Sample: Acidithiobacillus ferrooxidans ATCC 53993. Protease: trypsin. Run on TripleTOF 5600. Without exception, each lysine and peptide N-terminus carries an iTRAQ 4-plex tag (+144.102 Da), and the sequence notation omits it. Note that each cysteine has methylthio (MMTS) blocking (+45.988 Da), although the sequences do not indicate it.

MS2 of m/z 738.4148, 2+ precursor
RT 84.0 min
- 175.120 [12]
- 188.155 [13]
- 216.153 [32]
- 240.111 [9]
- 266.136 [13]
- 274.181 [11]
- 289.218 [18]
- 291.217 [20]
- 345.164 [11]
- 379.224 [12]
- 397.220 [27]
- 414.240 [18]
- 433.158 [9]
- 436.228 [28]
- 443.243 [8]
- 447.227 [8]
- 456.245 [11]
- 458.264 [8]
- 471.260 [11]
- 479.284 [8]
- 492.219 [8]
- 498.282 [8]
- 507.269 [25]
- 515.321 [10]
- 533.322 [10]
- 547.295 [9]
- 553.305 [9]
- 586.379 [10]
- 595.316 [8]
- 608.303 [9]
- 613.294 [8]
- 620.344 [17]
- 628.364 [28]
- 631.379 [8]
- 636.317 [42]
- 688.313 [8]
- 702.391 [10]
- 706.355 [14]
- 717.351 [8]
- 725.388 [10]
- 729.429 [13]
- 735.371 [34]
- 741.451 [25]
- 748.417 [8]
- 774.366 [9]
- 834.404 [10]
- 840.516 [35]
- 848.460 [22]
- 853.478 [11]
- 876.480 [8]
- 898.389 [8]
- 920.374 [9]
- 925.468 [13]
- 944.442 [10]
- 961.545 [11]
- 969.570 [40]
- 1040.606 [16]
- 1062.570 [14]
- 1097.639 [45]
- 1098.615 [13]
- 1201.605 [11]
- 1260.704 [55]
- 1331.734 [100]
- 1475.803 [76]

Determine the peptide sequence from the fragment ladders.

Precursor (2+) at m/z 738.4148: neutral mass 1474.815 Da.

The y series goes from the C-terminus, and its starting value is water plus a proton (19.018):
y1 175.120: +156.102 = R
y 414.240: +239.120 = an unassigned stretch
y 741.451: +327.211 = an unassigned stretch
y 840.516: +99.065 = V
y 969.570: +129.054 = E
y 1040.606: +71.036 = A
y 1097.639: +57.033 = G
y 1260.704: +163.065 = Y
Between the last y ion and the whole peptide (MH+): 215.12 = A with the terminal +144.10

b-ion series, N-terminus onward, starting at 1.007 (a proton):
b 436.228: +435.221 = a gap that could be Q + Y, after taking off the terminal +144.10
b 507.269: +71.041 = A
b 636.317: +129.048 = E
b 735.371: +99.054 = V
b 848.460: +113.089 = L/I
b 961.545: +113.085 = L/I

Between the cleavages of b 961.545 and y 414.240, by the precursor mass: 101.04 = T

Result: AYGAEVLLT[239.120]R, incomplete where a mass is shown. Read L as L or I.

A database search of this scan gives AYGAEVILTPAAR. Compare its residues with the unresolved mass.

239.120: PAA, 239.127 by calculation
Peptide mass: 1474.827 Da (calculated).

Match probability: 0.99
Ions assigned:
mz,ion
175.12,y1
414.24,y4
741.45,y7
840.52,y8
969.57,y9
1040.61,y10
1097.64,y11
1260.70,y12
436.23,b3
507.27,b4
636.32,b5
735.37,b6
848.46,b7
961.55,b8
397.22,y4-NH3
188.16,a1
729.43,prec-H2O^2+